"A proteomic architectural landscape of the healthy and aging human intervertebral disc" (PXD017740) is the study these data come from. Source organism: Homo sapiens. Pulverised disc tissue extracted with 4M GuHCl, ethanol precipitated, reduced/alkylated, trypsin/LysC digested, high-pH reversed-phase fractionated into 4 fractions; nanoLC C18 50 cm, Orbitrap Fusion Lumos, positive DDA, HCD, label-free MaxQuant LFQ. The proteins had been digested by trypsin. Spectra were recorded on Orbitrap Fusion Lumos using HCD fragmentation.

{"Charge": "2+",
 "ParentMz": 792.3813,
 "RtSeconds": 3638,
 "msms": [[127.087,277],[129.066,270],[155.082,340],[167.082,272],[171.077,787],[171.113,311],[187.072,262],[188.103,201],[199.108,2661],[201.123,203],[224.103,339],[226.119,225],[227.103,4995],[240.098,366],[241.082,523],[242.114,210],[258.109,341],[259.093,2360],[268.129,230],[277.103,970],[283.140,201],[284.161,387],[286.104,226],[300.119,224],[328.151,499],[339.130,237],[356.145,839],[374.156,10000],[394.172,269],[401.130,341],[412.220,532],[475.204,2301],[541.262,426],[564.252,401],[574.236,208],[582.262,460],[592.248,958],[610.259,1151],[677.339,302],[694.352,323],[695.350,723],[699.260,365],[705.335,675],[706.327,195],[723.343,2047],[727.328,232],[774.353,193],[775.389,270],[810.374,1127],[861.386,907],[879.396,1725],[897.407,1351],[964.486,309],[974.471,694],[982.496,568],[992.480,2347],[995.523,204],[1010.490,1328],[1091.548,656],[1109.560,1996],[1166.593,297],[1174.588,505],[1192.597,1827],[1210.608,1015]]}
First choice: EQQSHLSSIVTPEE
Assignment confidence: 99%
Mods: none | Precursor mass error: +0.4 ppm | Intensity explained: 80% | Cleavages seen: 9 of 13 | Protein match: Aggrecan core protein (ACAN, P16112) | Taxon: Homo sapiens | Neutral mass: 1582.748 Da
Peaks accounted for:
277.103 → y2
374.156 → y3
475.204 → y4
258.109 → b2
610.259 → b5
723.343 → b6
810.374 → b7
897.407 → b8
1010.490 → b9
1109.560 → b10
1210.608 → b11
259.093 → y2-H2O
356.145 → y3-H2O
240.098 → b2-H2O
241.082 → b2-NH3
592.248 → b5-H2O
705.335 → b6-H2O
879.396 → b8-H2O
992.480 → b9-H2O
1091.548 → b10-H2O
1192.597 → b11-H2O
582.262 → a5
695.350 → a6
982.496 → a9
171.113 → int(TP-CO)
199.108 → int(TP)
201.123 → int(LS)
227.103 → int(PE)
328.151 → int(TPE)